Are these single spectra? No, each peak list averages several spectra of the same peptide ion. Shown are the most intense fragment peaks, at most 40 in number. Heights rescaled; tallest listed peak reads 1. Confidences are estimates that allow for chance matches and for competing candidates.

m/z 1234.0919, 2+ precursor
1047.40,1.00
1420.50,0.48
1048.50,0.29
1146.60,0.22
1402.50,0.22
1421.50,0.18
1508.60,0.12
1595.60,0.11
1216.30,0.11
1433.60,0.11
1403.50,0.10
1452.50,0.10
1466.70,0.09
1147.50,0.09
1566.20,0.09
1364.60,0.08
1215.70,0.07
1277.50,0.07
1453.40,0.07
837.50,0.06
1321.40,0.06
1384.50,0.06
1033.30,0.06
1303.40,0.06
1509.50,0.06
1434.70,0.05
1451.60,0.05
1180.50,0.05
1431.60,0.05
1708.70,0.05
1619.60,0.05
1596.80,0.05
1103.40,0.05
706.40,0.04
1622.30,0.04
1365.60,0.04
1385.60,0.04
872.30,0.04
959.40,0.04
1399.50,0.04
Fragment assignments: [(706.40, "y6"), (1047.40, "y9 +PIM"), (1146.60, "y10 +V"), (1277.50, "y11 +M"), (1364.60, "y12 +S"), (1451.60, "y13 +S"), (1508.60, "y14 +G"), (1595.60, "y15 +S"), (1708.70, "y16 +L"), (872.30, "b8"), (959.40, "b9 +S"), (1103.40, "b11 +GS"), (1321.40, "b13 +SM"), (1420.50, "b14 +V"), (1433.60, "y13-H2O"), (1303.40, "b13-H2O"), (1402.50, "b14-H2O"), (1048.50, "y9 isotope"), (1147.50, "y10 isotope"), (1365.60, "y12 isotope"), (1421.50, "b14 isotope"), (1434.70, "y13-H2O isotope"), (1509.50, "y14 isotope")]
Matches: {"ALEQGMELSGSSMVPIMTEVETK": "90%"}
Chemical formula: C103H175N25O38S3
Calculated monoisotopic mass: 2466.1692 Da
Share of listed intensity explained: 75%
Order not shown by the fragments: A1-E7, P15-M17, T18-K23

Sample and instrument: This sample is of Rattus norvegicus origin. Dissociation method: CID. Fragments were measured at unit resolution, so match them within 0.5 m/z.